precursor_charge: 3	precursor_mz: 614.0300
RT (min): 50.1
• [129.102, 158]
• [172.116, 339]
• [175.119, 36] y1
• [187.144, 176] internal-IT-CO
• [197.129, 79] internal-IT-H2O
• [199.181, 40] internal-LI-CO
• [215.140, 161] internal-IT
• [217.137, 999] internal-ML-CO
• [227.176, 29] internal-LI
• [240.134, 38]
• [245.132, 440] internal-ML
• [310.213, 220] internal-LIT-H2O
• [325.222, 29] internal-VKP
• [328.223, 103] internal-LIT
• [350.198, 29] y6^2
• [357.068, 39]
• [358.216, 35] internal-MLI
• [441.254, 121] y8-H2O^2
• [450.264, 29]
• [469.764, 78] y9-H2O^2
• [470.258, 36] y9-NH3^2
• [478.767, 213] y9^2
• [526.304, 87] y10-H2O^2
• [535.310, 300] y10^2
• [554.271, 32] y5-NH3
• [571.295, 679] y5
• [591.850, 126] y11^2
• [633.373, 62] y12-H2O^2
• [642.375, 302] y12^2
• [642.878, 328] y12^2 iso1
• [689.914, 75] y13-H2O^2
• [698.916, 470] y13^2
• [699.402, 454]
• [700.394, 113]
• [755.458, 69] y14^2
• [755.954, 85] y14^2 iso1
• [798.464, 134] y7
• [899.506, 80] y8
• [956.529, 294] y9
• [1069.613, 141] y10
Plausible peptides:
- [Carbamyl]-RMLITILGTVKPNANR (good, 90%)
Modifications: carbamylation on the N-terminus; Elemental formula: C79H142N26O22S; Calculated monoisotopic mass: 1839.0513 Da; Intensity explained: 84%; Protein: Galectin-3 (LGALS3, P17931); Stretches of unproven order: R1-M2, P12-N15

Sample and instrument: The sample was sourced from Homo sapiens. How were the ions fragmented? By HCD.